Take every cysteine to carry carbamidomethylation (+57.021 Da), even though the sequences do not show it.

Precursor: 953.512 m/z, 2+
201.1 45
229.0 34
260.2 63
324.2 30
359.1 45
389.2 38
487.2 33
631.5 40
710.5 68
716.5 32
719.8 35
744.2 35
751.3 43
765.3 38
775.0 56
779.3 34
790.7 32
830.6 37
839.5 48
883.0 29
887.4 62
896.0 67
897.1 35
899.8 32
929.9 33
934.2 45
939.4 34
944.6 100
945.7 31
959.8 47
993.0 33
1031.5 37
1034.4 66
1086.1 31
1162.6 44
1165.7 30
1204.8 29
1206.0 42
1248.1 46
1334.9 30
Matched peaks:
260.2 y2+ +LK
359.1 y3+ +V
830.6 y7+
887.4 y8+ +G
1034.4 y9+ +F
1162.6 y10+ +K
710.5 y13++ +SGL
775.0 y14++ +E
839.5 y15++ +E
896.0 y16++ +L
229.0 b2+ +DL
487.2 b4+ +EE
744.2 b7+ +SGL
201.1 a2+
944.6 precursor-H2O++
Likeliest peptide: DLEESGLKFGEQLTVLK
Confidence: very strong, 99%
Elemental formula: C85H140N20O29
Intensity explained: 48%
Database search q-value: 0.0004
Observed mass: 1905.009 Da
Order not fixed by the main ion series: S5-L7, E11-T14, L16-K17

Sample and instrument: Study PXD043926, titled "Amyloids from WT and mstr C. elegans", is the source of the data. The sample analysed here came from Caenorhabditis elegans. Experimental condition: strain: N2; genotype: wild type; material: whole worms; time: young adult; extract: amyloid enrichment (water-recovered, NaCl-precipitated insoluble fraction). The enzyme used for digestion was trypsin. Tandem mass spectra were obtained on Orbitrap Fusion Lumos by means of HCD fragmentation. Fragment m/z values are accurate only to about 0.5.